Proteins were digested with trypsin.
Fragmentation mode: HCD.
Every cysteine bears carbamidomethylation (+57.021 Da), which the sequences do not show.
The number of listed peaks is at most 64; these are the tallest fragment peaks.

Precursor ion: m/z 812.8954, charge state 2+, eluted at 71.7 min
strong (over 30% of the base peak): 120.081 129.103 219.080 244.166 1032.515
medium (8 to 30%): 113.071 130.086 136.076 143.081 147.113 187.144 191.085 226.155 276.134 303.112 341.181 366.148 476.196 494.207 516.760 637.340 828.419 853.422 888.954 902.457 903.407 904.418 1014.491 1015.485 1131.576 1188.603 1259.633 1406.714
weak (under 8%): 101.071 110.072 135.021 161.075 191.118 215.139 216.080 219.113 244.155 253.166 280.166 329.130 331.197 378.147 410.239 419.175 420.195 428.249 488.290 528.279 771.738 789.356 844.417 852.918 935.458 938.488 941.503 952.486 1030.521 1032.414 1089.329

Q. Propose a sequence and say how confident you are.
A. SMFAGVPTMRESSPK, very high

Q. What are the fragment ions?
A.
| m/z | ion |
|---|---|
| 1032.515 | y9 |
| 244.166 | y2 |
| 129.103 | y1-H2O |
| 120.081 | imm F |
| 219.080 | b2 |
| 366.148 | b3 |
| 147.113 | y1 |
| 1188.603 | y11 |
| 191.085 | a2 |
| 130.086 | y1-NH3 |
| 1259.633 | y12 |
| 276.134 | int(FAG) |
| 476.196 | b5-H2O |
| 226.155 | y2-H2O |
| 1015.485 | y9-NH3 |
| 494.207 | b5 |
| 1131.576 | y10 |
| 516.760 | y9^2 |
| 1014.491 | y9-H2O |
| 1406.714 | y13 |
| 331.197 | y3 |
| 219.113 | int(FA) |
| 935.458 | y8 |
| 419.175 | b4-H2O |
| 191.118 | int(FA-CO) |

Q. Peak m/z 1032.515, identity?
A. You are looking at y9 at m/z 1032.515, which corresponds to the last 9 residues (PTMRESSPK), charge 1+.

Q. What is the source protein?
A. Surfeit locus protein 4 (Surf4, Q64310), residues 140 to 154.

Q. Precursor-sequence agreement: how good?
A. Calculated m/z 812.8947 implies an error of +0.8 ppm.